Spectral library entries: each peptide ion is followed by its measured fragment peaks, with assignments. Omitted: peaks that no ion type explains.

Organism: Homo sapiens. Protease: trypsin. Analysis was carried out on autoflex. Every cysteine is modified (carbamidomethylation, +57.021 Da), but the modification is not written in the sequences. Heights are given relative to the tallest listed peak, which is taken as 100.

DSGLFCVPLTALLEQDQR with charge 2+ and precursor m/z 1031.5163
345.173	5 a4
373.171	22 b4
407.170	10 FCV internal
418.198	7 y3
492.241	9 a5
520.238	27 b5
652.271	5 a6
675.302	17 y5
680.274	43 b6
751.342	18 a7
761.324	13 b7-H2O
779.336	84 b7
788.385	16 y6
845.437	16 y14^2
901.477	18 y7
972.513	13 y8
989.464	4 b9
990.471	5 b9+i
1073.553	16 y9
1283.694	100 y11
Confidence in the match: 0.99

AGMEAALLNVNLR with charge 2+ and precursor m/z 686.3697
228.131	9 LN internal
271.175	6 y2-NH3
318.111	20 GME internal
361.151	11 a4
389.144	17 b4
402.246	7 y3
442.179	8 b5-H2O
460.186	29 b5
503.223	16 a6
531.216	39 b6
598.333	7 y5-NH3
615.354	56 y5
677.862	20 prec-NH3^2
728.438	100 y6
841.519	64 y7
912.560	80 y8
983.604	57 y9
1112.637	22 y10
Confidence in the match: 0.99